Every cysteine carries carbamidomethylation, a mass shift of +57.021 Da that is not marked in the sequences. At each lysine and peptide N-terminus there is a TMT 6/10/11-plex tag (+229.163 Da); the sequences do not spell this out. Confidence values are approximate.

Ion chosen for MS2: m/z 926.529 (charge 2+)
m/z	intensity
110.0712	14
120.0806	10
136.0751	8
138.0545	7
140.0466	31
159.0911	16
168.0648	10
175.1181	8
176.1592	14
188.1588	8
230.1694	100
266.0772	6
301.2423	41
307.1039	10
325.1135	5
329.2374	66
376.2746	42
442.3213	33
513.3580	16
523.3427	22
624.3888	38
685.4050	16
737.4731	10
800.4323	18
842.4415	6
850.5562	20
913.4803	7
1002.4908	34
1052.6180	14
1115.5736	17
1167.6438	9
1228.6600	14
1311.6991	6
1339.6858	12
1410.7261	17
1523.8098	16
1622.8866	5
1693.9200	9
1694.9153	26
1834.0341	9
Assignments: 376.2746 = y1+ +K, 523.3427 = y2+ +F, 624.3888 = y3+ +T, 737.4731 = y4+ +I, 850.5562 = y5+ +L, 1052.6180 = y7+ +SD, 1167.6438 = y8+ +D, 1339.6858 = y10+ +GD, 1410.7261 = y11+ +A, 1523.8098 = y12+ +I, 329.2374 = b1+ +V, 442.3213 = b2+ +I, 513.3580 = b3+ +A, 685.4050 = b5+ +GD, 800.4323 = b6+ +D, 1002.4908 = b8+ +SD, 1115.5736 = b9+ +L, 1228.6600 = b10+ +I, 1311.6991 = b11-H2O+, 301.2423 = a1+, 120.0806 = imm F, 230.1694 = tag ion
Sequence: VIAGDDSDLITFK
Match confidence: 0.99
Molecular formula: C78[13C]8H140N16[15N]2O26
Matched intensity: 74%
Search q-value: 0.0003

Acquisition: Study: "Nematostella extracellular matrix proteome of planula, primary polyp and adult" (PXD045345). Sampled organism(s): Nematostella vectensis. Conditions of this sample: material: decellularized mesoglea (extracellular matrix). The digesting enzyme was trypsin. The instrument in this experiment was Q Exactive.